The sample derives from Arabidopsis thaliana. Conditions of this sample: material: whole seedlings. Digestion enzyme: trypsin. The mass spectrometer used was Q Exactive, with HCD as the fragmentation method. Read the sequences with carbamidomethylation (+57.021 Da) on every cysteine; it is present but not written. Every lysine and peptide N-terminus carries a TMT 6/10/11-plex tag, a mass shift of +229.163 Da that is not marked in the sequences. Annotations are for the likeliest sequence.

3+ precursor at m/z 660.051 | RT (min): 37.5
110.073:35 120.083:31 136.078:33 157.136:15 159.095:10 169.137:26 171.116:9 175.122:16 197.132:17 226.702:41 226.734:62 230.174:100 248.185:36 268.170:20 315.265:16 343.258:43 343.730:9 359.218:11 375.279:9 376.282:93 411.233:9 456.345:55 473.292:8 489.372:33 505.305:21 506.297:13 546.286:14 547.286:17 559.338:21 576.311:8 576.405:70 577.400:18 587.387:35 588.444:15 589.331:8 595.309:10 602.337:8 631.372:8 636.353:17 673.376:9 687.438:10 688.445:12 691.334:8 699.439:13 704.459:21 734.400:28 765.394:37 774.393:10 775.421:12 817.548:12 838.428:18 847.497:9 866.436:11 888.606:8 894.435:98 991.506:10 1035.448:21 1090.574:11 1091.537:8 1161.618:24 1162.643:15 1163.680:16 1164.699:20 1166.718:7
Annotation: 230.174 -> whole tag | 894.435 -> b5 | 376.282 -> y1 | 576.405 -> y3 | 765.394 -> b4 | 489.372 -> y2 | 120.083 -> imm(F) | 1161.618 -> b8 | 704.459 -> y4 | 505.305 -> b2 | 268.170 -> internal PVA | 577.400 -> y3 13C | 636.353 -> b3 | 817.548 -> y5 | 866.436 -> a5 | 1090.574 -> b7 | 991.506 -> b6 | 687.438 -> y4-NH3 | 343.730 -> y4-H2O^2 | 888.606 -> y6
Candidate sequences:
#1 FQMEEPVALQSIK (confidence 0.99)
Modified residues: only the fixed ones | Chemical formula: C84[13C]8H150N18[15N]2O25S | Intensity explained: 45% | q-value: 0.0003 | Measured neutral mass: 1977.131 Da | Residues the ladder does not order: F1-Q2